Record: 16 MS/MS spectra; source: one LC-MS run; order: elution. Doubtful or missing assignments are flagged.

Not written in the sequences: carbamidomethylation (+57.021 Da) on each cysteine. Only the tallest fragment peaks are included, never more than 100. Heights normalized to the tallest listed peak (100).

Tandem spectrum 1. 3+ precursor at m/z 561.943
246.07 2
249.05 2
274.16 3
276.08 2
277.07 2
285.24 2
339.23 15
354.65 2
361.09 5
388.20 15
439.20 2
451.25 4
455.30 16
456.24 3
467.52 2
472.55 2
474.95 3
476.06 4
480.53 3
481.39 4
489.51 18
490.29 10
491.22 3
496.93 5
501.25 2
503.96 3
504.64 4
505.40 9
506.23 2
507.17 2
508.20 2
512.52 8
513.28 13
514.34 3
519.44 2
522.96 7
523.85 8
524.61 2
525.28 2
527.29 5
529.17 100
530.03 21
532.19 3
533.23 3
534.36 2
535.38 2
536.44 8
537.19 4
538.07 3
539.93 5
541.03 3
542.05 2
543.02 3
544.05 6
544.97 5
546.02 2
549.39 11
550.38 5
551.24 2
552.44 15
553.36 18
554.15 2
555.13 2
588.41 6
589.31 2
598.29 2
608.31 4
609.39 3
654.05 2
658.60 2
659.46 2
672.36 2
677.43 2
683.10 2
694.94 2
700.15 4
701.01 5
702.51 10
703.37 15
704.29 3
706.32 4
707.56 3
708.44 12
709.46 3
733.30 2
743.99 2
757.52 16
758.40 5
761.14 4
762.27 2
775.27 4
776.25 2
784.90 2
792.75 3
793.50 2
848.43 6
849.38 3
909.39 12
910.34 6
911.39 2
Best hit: RKPS[Phospho]PEPEGEVGPPK [0.45]
Marked peaks: 339.23 b_6-H3PO4^2, 388.20 b_6^2 or b_7-H3PO4^2, 451.25 b_4-H3PO4, 455.30 y_9^2, 513.28 b_14^3, 529.17 parent-H3PO4^3, 549.39 b_4, 550.38 b_4 isotope, 775.27 b_6, 776.25 b_6 isotope, 909.39 y_9, 910.34 y_9 isotope

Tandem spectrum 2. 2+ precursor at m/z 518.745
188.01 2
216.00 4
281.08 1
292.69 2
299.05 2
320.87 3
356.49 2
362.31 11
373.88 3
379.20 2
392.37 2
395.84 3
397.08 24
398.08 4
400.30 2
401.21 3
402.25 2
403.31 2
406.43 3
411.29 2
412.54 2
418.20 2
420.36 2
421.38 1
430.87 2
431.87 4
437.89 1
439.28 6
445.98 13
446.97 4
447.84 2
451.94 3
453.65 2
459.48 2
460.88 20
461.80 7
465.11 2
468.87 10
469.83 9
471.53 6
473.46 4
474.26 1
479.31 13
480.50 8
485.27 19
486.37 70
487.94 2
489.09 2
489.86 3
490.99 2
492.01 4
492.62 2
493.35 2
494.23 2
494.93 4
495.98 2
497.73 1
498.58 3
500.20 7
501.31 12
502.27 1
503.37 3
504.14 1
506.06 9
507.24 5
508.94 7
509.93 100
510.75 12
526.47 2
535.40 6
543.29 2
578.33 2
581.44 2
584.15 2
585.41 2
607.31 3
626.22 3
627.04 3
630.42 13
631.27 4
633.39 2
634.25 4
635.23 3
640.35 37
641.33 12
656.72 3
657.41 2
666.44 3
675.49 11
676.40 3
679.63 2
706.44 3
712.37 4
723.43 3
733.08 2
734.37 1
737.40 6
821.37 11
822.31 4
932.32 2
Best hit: NTT[Phospho]PPSLAR [0.60]
Marked peaks: 216.00 b_2, 299.05 b_3-H3PO4, 362.31 y_7-H3PO4^2, 397.08 b_3, 398.08 b_3 isotope, 445.98 y_4, 446.97 y_4 isotope, 493.35 b_5-H3PO4, 509.93 parent-H2O^2, 543.29 y_5, 640.35 y_6, 641.33 y_6 isotope, 723.43 y_7-H3PO4, 821.37 y_7, 822.31 y_7 isotope

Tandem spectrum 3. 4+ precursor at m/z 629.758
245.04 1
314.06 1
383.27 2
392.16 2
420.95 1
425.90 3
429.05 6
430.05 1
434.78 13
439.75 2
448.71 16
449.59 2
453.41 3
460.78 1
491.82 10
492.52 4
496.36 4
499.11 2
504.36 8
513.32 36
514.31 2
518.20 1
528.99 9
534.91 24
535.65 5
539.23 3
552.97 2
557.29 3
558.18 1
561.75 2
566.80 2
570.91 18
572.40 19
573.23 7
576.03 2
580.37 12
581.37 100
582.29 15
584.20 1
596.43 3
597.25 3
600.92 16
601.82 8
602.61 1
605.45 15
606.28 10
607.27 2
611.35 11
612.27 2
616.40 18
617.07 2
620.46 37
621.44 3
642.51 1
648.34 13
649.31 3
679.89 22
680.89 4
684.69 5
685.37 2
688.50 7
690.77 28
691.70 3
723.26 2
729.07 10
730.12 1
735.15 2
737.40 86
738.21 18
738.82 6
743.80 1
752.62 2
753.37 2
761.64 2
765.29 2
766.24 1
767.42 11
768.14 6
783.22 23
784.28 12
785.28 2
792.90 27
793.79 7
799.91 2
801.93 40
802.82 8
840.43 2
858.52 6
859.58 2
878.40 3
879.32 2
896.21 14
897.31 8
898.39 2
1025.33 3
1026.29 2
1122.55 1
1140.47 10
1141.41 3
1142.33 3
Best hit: no peptide assigned

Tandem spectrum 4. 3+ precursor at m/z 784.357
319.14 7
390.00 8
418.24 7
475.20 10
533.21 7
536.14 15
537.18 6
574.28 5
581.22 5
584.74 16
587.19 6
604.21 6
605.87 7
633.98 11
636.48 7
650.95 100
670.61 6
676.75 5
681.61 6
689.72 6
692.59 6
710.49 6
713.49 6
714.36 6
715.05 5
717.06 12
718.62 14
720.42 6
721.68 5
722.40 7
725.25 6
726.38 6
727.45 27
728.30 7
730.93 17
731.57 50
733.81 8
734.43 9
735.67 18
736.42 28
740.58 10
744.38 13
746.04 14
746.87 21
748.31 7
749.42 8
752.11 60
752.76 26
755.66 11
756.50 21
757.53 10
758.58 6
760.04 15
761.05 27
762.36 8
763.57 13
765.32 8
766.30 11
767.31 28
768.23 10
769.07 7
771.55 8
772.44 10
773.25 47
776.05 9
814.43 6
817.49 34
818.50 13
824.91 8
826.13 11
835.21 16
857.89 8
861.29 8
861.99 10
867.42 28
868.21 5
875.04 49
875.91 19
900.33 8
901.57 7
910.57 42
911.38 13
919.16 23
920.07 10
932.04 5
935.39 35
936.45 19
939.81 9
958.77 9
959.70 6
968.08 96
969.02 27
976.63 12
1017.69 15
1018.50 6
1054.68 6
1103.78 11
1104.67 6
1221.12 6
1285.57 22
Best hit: unknown

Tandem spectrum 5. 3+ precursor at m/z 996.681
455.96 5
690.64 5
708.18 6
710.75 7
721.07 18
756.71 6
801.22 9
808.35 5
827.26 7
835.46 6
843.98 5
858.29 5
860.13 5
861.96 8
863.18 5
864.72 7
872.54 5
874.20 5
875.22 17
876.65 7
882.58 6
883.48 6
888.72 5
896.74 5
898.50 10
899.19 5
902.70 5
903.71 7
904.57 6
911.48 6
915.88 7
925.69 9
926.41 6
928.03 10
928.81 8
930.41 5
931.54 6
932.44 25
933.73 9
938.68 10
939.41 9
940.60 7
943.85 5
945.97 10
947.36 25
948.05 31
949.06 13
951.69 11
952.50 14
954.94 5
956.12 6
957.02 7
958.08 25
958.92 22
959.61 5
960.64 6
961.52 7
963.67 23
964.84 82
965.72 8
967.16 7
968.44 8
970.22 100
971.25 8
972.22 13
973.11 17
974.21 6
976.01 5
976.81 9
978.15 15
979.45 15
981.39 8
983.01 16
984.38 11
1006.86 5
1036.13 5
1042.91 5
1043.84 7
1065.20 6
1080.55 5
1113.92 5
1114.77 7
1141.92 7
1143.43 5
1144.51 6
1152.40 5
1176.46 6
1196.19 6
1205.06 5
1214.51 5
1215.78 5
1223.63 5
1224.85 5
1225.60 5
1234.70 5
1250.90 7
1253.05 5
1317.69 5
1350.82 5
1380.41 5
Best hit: not identified

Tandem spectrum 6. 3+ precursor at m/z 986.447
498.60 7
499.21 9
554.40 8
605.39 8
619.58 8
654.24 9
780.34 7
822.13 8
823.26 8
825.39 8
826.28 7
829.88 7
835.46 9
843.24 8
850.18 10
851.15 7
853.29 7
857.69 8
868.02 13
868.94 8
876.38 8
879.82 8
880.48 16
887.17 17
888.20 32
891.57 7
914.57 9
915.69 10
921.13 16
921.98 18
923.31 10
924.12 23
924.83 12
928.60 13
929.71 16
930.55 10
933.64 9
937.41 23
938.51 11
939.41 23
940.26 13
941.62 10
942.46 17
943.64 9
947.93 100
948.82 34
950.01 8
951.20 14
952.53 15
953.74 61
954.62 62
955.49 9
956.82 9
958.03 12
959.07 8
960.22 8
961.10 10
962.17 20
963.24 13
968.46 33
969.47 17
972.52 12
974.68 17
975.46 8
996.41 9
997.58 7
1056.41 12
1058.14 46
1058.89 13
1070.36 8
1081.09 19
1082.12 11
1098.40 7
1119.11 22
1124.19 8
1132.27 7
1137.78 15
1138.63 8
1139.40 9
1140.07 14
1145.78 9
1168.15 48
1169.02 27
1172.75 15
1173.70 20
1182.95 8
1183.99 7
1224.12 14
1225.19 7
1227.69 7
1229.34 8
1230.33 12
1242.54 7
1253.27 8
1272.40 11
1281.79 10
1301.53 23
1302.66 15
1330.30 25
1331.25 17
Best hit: GLQGPGLGYPTS[Phospho]S[Phospho]TEDLQPGHSSASLIK [0.15]; or GLQGPGLGYPTSS[Phospho]T[Phospho]EDLQPGHSSASLIK [0.10]; or GLQGPGLGYPT[Phospho]S[Phospho]STEDLQPGHSSASLIK [0.10]; or GLQGPGLGYPTSSTEDLQPGHS[Phospho]SAS[Phospho]LIK [0.05]
The peaks do not settle the modification site.
Marked peaks (first sequence): 605.39 b_7-H2O, 619.58 y_12^2, 843.24 b_9, 953.74 parent-H3PO4^3, 996.41 y_10, 997.58 y_10 isotope, 1058.14 y_19^2, 1139.40 y_20^2, 1168.15 y_21^2, 1301.53 y_24^2, 1330.30 y_25^2

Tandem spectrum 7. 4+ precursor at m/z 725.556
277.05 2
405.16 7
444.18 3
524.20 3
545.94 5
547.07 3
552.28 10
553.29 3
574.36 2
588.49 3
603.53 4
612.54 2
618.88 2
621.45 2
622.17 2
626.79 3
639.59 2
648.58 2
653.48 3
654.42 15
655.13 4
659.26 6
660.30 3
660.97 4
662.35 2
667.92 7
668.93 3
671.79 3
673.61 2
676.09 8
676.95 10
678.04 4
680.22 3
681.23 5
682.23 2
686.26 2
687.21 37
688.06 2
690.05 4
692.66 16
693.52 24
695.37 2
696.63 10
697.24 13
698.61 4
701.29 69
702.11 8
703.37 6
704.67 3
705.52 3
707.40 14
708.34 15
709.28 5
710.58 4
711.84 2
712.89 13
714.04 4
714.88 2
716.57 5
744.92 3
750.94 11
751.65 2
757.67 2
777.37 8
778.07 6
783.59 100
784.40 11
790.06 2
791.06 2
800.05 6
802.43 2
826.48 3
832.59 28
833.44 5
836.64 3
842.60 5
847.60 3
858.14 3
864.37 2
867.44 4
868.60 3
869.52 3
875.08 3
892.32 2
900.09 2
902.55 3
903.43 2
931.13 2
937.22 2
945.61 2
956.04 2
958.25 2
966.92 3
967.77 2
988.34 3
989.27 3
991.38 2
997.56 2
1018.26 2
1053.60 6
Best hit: no confident match

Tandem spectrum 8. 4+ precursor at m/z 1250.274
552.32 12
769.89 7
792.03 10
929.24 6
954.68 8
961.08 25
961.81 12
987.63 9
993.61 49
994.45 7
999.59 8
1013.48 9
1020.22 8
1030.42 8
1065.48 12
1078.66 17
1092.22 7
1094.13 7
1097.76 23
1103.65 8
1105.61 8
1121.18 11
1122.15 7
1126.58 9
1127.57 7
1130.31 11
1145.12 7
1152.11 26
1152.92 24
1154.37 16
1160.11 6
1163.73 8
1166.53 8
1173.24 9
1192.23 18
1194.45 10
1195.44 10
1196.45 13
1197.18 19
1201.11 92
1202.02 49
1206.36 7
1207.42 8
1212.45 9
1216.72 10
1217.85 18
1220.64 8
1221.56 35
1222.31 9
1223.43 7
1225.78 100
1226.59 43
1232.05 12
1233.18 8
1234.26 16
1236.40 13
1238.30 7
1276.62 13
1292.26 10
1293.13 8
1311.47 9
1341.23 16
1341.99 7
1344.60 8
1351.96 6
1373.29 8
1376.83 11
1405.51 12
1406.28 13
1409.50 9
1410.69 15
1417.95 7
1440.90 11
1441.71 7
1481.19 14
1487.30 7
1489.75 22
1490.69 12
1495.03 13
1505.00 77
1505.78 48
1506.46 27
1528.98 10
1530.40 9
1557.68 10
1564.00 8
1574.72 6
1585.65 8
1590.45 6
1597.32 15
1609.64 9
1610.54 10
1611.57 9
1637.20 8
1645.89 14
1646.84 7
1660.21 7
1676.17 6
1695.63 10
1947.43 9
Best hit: unknown

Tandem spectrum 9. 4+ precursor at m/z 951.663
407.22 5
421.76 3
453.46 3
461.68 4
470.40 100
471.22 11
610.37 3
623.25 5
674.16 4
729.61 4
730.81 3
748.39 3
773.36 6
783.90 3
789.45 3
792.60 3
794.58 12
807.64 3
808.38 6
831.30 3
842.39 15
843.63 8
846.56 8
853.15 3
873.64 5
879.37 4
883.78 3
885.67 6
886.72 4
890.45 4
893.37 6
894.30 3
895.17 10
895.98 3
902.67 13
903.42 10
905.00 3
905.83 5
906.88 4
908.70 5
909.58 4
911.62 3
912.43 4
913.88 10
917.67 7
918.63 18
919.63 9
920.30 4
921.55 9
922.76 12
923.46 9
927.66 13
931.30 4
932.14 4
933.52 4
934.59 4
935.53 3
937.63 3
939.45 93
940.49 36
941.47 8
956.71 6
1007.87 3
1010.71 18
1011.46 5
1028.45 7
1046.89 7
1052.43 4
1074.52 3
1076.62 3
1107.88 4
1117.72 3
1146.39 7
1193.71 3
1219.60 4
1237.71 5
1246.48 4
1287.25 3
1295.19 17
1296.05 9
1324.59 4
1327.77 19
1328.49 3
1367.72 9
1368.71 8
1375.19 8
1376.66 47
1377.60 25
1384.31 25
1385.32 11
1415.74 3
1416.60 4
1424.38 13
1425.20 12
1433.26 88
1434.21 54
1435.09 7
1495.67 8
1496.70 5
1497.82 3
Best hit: GHDLS[Phospho]PLASDILTNTS[Phospho]GSMDEGDDYLPPTTPAVEK [0.30]; or GHDLS[Phospho]PLASDILTNTSGS[Phospho]MDEGDDYLPPTTPAVEK [0.10]; or GHDLSPLASDILT[Phospho]NTS[Phospho]GSMDEGDDYLPPTTPAVEK [0.05]; or GHDLS[Phospho]PLAS[Phospho]DILTNTSGSMDEGDDYLPPTTPAVEK [0.05]
The peaks do not settle the modification site.
Marked peaks (first sequence): 470.40 y_9^2, 773.36 b_8-H3PO4, 842.39 y_8, 921.55 y_9-H2O, 927.66 parent-H3PO4^4, 939.45 y_9 or y_17^2, 1011.46 y_19^2, 1295.19 b_24^2, 1327.77 b_25-H3PO4^2, 1367.72 b_25-H2O^2, 1376.66 b_25^2, 1384.31 b_26-H3PO4^2, 1433.26 b_26^2

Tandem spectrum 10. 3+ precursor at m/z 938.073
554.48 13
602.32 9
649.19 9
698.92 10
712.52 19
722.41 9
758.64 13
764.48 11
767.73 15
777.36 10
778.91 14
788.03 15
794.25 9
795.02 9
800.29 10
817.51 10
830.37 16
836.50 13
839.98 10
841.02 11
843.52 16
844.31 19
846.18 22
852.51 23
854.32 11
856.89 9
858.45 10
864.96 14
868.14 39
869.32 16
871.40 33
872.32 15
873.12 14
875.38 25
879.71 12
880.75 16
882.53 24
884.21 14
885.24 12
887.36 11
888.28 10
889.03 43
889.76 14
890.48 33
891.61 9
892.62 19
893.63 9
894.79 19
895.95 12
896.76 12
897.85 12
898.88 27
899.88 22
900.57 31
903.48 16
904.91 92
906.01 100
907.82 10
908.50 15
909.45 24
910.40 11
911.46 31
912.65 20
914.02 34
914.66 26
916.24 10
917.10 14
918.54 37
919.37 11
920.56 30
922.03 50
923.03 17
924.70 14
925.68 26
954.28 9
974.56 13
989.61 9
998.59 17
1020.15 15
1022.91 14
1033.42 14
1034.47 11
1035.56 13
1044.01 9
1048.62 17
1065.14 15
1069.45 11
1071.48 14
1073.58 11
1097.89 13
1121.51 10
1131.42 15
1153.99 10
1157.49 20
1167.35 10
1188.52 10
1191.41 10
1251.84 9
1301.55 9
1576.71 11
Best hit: not identified

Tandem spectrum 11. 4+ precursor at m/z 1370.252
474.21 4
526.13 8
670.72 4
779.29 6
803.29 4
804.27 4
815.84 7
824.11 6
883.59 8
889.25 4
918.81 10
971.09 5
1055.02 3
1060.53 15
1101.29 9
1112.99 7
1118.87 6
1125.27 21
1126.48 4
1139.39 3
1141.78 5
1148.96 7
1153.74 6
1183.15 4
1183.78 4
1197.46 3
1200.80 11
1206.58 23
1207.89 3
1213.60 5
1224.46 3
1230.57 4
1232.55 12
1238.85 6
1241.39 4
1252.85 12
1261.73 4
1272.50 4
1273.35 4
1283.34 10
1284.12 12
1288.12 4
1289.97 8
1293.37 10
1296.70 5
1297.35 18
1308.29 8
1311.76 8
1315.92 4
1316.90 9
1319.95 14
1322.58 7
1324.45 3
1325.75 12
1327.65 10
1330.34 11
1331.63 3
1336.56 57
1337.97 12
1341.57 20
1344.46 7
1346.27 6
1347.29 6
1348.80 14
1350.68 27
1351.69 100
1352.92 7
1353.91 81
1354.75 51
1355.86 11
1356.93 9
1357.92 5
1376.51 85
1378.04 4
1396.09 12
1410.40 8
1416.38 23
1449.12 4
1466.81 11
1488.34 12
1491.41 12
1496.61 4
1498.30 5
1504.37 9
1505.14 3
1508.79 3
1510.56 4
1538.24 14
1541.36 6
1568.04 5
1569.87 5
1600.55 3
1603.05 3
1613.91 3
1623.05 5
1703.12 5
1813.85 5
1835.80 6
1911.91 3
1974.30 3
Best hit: unassigned

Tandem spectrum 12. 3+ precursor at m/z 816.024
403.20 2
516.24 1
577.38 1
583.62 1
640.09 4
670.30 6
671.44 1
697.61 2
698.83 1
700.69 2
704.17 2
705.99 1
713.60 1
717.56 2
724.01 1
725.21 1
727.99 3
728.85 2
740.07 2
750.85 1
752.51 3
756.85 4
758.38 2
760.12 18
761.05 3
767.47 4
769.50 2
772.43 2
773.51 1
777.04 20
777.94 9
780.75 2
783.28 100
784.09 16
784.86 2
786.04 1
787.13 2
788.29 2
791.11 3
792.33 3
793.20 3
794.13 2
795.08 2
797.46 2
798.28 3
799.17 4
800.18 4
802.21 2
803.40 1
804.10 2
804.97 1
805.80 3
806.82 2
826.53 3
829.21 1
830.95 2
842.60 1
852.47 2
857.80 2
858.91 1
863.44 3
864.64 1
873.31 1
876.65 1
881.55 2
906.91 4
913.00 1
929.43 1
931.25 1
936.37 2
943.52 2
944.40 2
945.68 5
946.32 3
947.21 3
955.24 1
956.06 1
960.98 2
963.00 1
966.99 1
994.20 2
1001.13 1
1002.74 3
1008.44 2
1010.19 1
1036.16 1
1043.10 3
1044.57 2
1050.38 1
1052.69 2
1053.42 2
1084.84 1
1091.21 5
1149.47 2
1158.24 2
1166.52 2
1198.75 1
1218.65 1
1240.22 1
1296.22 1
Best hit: none found

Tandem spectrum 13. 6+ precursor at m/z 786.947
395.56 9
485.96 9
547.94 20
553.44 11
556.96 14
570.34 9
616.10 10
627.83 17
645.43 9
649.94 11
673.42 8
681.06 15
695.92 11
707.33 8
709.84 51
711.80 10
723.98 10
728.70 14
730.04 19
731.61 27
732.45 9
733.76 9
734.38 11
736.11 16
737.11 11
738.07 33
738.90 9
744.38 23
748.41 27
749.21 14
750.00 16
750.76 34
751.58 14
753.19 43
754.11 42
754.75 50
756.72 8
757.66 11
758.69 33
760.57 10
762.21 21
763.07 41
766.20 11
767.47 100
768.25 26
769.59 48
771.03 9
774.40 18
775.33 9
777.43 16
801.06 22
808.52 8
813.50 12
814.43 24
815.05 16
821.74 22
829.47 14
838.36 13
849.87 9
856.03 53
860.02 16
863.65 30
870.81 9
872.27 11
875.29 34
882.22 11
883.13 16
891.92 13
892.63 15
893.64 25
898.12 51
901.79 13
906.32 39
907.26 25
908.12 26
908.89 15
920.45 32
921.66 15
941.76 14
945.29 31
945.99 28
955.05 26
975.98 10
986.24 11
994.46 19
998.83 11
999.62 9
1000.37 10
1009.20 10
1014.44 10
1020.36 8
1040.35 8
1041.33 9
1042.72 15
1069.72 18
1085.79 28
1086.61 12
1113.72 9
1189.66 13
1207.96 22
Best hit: no peptide assigned

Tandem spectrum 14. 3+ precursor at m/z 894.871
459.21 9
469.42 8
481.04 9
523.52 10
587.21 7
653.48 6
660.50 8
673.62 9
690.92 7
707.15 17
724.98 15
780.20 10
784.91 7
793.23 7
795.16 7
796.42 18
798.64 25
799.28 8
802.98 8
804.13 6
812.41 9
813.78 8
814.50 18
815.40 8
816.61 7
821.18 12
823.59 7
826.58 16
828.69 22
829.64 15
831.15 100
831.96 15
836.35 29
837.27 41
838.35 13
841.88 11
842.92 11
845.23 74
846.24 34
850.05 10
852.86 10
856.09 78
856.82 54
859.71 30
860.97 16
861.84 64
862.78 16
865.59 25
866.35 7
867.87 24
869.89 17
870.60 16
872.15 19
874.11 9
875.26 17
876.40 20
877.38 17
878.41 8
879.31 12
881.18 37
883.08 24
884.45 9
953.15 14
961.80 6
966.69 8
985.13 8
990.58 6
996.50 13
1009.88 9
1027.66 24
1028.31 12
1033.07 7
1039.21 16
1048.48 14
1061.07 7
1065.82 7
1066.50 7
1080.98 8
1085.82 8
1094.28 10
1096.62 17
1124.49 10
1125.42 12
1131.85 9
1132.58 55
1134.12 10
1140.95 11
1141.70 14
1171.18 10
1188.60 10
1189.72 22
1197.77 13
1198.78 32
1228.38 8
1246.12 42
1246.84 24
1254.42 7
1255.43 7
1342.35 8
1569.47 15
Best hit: unknown

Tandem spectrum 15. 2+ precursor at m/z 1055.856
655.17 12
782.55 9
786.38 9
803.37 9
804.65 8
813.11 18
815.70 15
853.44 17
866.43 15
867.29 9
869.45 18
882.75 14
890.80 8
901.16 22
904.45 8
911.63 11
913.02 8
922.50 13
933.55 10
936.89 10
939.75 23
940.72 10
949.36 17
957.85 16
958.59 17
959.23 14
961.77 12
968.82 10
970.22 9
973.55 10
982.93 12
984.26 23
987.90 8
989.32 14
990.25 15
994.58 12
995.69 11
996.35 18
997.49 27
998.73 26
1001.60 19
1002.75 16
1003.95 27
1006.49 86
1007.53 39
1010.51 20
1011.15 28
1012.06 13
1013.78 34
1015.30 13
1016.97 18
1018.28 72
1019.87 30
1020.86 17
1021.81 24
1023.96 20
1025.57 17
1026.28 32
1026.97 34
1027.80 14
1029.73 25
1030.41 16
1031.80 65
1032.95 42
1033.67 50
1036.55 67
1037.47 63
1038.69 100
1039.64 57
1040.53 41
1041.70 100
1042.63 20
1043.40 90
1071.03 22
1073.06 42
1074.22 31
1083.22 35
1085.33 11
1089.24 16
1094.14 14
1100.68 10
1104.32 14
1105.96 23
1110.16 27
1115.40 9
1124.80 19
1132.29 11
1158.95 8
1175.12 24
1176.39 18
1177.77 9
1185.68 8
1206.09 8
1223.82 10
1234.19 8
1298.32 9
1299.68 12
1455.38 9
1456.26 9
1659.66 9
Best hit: unknown

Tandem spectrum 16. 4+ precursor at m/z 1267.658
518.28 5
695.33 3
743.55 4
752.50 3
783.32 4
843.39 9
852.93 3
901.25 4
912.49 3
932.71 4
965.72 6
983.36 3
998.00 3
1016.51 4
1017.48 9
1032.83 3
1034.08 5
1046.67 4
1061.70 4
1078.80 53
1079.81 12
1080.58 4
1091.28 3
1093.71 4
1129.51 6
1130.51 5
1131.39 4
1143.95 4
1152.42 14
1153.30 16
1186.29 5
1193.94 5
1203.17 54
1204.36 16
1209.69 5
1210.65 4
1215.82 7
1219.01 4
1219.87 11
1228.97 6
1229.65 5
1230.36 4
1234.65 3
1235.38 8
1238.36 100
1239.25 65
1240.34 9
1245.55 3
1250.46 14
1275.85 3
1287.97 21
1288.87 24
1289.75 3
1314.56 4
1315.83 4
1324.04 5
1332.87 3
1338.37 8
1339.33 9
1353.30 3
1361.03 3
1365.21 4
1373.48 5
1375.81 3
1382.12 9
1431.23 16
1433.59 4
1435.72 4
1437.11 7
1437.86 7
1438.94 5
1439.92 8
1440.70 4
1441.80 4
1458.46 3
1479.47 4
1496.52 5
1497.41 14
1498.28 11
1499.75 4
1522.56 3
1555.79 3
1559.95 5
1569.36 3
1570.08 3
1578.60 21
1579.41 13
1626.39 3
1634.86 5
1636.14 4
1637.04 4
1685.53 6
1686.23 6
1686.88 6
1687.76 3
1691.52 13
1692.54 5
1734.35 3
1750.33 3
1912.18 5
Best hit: unassigned

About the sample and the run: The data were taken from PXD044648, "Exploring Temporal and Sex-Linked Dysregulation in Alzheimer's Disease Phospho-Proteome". Origin (species): Mus musculus. Recorded for this sample: material: hippocampus; time: 9 months of age; extract: TiO2-enriched phosphopeptides. The digest was prepared with trypsin. Fragment spectra were generated by CID and measured on LTQ Orbitrap Elite. Fragment tolerance: 0.5 m/z.